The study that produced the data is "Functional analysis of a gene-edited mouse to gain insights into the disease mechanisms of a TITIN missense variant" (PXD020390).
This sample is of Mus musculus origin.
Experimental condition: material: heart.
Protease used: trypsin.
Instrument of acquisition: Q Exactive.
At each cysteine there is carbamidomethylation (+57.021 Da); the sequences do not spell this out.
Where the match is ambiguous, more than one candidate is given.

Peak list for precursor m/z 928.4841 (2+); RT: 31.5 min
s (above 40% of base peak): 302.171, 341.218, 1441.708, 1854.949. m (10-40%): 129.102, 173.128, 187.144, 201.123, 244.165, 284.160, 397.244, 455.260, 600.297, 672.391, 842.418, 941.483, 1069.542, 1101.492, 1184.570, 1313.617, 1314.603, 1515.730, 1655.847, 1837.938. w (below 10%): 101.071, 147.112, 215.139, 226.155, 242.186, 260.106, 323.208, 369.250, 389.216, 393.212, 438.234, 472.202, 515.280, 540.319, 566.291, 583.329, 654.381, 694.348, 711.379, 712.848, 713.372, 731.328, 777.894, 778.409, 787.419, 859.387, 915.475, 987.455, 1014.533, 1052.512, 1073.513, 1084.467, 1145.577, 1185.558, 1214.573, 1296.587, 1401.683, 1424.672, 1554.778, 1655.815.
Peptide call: TVTIKEDQVMQQNPPK [99%]
Chemical formula: C79H134N22O27S; Error: +1.5 ppm; Intensity explained: 78%; Bonds covered: 13 of 15; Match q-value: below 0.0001; Protein's organism: Mus musculus; Precursor neutral mass: 1854.954 Da; Stretches of unproven order: T1-V2
Peak labels: 101.071 is imm(Q), 129.102 is y1-H2O, 147.112 is y1, 173.128 is a2, 187.144 is int. TI-CO, 201.123 is b2, 215.139 is int. TI, 226.155 is y2-H2O, 242.186 is int. IK, 244.165 is y2, 260.106 is int. MQ, 284.160 is b3-H2O, 302.171 is b3, 323.208 is y3-H2O, 341.218 is y3, 397.244 is b4-H2O, 438.234 is y4-NH3, 455.260 is y4, 472.202 is int. EDQV, 566.291 is y5-NH3, 654.381 is b6-H2O, 672.391 is b6, 694.348 is y6-NH3, 711.379 is y6, 712.848 is y12-NH3++, 777.894 is y13++, 787.419 is b7, 842.418 is y7, 915.475 is b8, 941.483 is y8, 1052.512 is y9-NH3, 1069.542 is y9, 1145.577 is b10, 1184.570 is y10, 1296.587 is y11-NH3, 1313.617 is y11, 1424.672 is y12-NH3, 1441.708 is y12, 1515.730 is b13, 1554.778 is y13, 1655.847 is y14